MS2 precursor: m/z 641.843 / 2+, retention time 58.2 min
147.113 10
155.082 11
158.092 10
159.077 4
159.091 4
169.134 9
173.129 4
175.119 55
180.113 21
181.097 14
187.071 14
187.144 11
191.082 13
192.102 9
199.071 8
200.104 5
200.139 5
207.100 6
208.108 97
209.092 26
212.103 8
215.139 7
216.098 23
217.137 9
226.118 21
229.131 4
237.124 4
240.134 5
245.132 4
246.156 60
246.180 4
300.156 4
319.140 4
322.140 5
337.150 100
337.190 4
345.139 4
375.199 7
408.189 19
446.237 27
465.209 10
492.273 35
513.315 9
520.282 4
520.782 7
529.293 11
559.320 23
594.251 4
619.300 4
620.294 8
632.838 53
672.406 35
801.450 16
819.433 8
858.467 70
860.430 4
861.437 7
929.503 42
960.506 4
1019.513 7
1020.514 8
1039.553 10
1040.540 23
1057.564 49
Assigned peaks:
mz,ion
175.119,y1 +R
246.156,y2 +A
375.199,y3 +E
446.237,y4 +A
559.320,y5 +L
672.406,y6 +L
801.450,y7 +E
858.467,y8 +G
929.503,y9 +A
1057.564,y10 +Q
226.118,b2 +QP
158.092,y1-NH3
229.131,y2-NH3
1039.553,y10-H2O
1040.540,y10-NH3
520.282,y10-H2O^2+
208.108,b2-H2O
209.092,b2-NH3
337.150,b3-NH3
408.189,b4-NH3
465.209,b5-NH3
594.251,b6-NH3
819.433,b8-H2O
1019.513,b10-H2O
632.838,prec-H2O^2+
159.077,internal-GE-CO
187.071,internal-GE
200.104,internal-QA
300.156,internal-GEL
1020.514,b10-H2O isotope
Possible sequences:
1. QPQAGELLAEAR - firm
Chemical formula: C54H91N17O19
Intensity explained: 73%
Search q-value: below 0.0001
Source protein: Galactokinase 1 (GALK1, F7DHW2)
Precursor neutral mass: 1281.671 Da

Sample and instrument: The sample was obtained from Equus caballus. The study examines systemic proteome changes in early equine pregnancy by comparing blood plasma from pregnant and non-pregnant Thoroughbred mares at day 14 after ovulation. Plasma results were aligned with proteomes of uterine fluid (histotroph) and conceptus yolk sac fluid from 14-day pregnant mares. Protease used: trypsin. MS2 fragmentation method: HCD.